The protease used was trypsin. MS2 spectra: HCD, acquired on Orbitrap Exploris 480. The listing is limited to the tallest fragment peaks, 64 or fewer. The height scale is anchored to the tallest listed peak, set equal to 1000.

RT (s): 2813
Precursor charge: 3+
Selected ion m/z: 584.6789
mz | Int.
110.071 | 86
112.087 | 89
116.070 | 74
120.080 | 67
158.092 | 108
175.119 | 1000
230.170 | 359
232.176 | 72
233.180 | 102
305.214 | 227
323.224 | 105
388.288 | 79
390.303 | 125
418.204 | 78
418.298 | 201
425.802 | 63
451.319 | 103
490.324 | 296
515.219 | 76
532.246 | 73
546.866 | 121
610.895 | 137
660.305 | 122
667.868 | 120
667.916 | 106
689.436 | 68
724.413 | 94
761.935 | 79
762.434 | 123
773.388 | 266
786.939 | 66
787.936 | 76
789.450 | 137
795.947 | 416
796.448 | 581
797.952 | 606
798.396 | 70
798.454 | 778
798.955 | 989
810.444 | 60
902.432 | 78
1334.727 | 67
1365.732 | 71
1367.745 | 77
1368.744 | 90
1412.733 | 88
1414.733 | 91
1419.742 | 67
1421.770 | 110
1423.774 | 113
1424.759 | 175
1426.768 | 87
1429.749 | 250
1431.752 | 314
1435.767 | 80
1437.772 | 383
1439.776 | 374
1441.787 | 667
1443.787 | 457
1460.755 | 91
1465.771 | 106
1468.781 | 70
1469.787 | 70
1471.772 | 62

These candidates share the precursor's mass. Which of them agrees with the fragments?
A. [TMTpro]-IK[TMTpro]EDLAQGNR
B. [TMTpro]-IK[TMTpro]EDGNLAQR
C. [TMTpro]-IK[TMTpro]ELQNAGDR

Which one? C, [TMTpro]-IK[TMTpro]ELQNAGDR.

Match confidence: 99%
Explained peaks: 112.09: R-NH3 immonium | 158.09: y1-NH3 | 175.12: y1 | 305.21: whole tag | 390.30: a1 | 418.20: y4 | 418.30: b1 | 425.80: b2++ | 490.32: b3++ | 515.22: y5-NH3 | 532.25: y5 | 546.87: b4++ | 610.90: b5++ | 660.31: y6 | 667.87: y9++ | 667.92: b6++ | 773.39: y7 | 902.43: y8 | 1334.73: y9